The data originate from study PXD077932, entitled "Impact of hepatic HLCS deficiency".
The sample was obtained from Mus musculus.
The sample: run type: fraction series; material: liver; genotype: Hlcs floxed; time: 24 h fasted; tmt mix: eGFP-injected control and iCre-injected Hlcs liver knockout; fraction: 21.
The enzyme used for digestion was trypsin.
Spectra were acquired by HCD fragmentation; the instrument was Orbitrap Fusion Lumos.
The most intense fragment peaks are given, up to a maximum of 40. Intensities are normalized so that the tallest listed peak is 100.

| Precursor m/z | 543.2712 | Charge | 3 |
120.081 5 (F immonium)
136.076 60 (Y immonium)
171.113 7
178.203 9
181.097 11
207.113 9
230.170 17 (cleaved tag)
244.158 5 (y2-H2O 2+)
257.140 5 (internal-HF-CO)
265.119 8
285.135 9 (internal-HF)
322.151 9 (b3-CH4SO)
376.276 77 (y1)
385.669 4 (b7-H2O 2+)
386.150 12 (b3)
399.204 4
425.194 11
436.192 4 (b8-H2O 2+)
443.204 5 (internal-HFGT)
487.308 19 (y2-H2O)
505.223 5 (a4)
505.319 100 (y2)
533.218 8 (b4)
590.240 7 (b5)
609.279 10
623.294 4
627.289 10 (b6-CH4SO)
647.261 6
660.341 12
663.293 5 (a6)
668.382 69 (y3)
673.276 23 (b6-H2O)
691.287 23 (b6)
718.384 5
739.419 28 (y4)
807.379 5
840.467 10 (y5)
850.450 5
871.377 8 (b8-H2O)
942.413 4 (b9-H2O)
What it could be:
1. TM[+15.9949]HFGTPTAYEK[+229.1629] - 90%
2. TMH[+15.9949]FGTPTAYEK[+229.1629] - 10%
Positional isomers that this scan does not fully resolve.
Elemental formula: C70[13C]4H111N16[15N]O22S; Calculated mass: 1626.7915 Da; Protein match: Xaa-Pro aminopeptidase 1 (Xpnpep1, Q6P1B1); Protein's organism: Mus musculus; Measured neutral mass: 1626.792 Da; Residues whose order the peaks leave open: T1-H3